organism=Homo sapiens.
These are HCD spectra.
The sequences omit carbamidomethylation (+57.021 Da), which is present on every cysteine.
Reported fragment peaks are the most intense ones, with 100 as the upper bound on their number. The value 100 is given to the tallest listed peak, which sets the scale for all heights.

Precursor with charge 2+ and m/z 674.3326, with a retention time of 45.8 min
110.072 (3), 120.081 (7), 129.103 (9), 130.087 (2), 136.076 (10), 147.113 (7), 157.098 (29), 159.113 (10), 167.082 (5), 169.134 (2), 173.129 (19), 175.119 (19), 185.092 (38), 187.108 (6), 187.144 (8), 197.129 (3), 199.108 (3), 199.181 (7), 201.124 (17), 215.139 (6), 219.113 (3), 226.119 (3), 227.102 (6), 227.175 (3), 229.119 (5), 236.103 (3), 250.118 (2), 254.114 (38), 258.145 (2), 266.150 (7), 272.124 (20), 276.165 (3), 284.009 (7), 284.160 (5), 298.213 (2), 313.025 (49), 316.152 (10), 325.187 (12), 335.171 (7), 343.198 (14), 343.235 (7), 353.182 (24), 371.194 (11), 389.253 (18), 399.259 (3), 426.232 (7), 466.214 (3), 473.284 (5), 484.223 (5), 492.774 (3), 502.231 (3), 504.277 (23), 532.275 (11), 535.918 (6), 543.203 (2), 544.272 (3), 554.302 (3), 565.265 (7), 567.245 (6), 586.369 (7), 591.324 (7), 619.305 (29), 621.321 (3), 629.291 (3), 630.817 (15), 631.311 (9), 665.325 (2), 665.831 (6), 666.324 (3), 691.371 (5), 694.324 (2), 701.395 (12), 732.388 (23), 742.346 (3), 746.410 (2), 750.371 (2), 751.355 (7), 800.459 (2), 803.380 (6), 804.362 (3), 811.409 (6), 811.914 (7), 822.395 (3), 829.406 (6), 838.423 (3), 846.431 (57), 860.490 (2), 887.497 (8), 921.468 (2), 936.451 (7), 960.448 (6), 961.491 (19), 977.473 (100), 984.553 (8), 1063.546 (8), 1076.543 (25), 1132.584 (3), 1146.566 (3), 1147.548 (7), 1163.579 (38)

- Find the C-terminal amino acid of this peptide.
  Residue: arginine (R).

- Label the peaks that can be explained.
  175.12 = y1 | 276.17 = y2 | 389.25 = y3 | 504.28 = y4 | 619.31 = y5 | 732.39 = y6 | 846.43 = y7 | 977.47 = y8 | 1076.54 = y9 | 1163.58 = y10 | 630.82 = y11(2+) | 185.09 = b2 | 272.12 = b3 | 371.19 = b4 | 502.23 = b5 | 829.41 = y7-NH3 | 960.45 = y8-NH3 | 167.08 = b2-H2O | 254.11 = b3-H2O | 353.18 = b4-H2O | 484.22 = b5-H2O | 157.10 = a2 | 343.20 = a4 | 665.33 = prec-H2O(2+) | 159.11 = int SV-CO | 187.11 = int SV | 187.14 = int LT-CO | 197.13 = int LT-H2O | 201.12 = int LD-CO | 215.14 = int LT | 229.12 = int LD | 266.15 = int PSV-H2O | 284.16 = int PSV

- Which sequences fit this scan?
  SPSVMNLDDLTR, 99%

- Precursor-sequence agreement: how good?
  The theoretical value, m/z 674.3323, yields a relative error of +0.5 ppm.

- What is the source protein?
  Guanylate cyclase soluble subunit beta-1 (GUCY1B1, Q02153), residues 324 to 335.

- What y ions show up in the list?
  y1, y2, y3, y4, y5, y6, y7, y8, y9, y10 and y11.

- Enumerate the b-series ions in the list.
  b2, b3, b4 and b5.